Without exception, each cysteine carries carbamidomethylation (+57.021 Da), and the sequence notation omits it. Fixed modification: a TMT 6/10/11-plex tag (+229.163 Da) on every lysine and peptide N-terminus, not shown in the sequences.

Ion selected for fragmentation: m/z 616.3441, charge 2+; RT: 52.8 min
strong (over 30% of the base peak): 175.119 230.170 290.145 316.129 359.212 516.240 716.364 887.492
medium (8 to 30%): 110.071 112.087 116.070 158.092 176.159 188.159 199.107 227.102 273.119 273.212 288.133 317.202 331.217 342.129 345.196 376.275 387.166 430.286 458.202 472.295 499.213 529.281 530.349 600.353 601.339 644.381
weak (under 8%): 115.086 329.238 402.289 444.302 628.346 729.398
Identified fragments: {"y1": 175.119, "whole tag": 230.170, "y8": 887.492, "b1": 345.196, "a1": 317.202, "y1-NH3": 158.092, "imm. R-NH3": 112.087, "b3": 529.281, "a4": 600.353, "b4": 628.346, "b5": 729.398}
Proposed peptide: DPSVTQVTR [99%]
PTMs: only the fixed ones; Chemical formula: C49[13C]4H91N14[15N]O18; Calculated mass: 1230.6771 Da; Precursor mass error: -2.8 ppm; From protein: Secretory carrier-associated membrane protein 1 (SCAMP1, O15126); Species: Homo sapiens; Precursor neutral mass: 1230.674 Da; Order not shown by the fragments: P2-S3, Q6-T8

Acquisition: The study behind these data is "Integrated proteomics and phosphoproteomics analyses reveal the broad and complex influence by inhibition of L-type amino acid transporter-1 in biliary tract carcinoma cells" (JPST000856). The material is from Homo sapiens. Recorded for this sample: strain: KKU-100; material: biliary tract cancer cells; extract: whole proteome. The enzyme used for digestion was trypsin. Instrument | Q Exactive.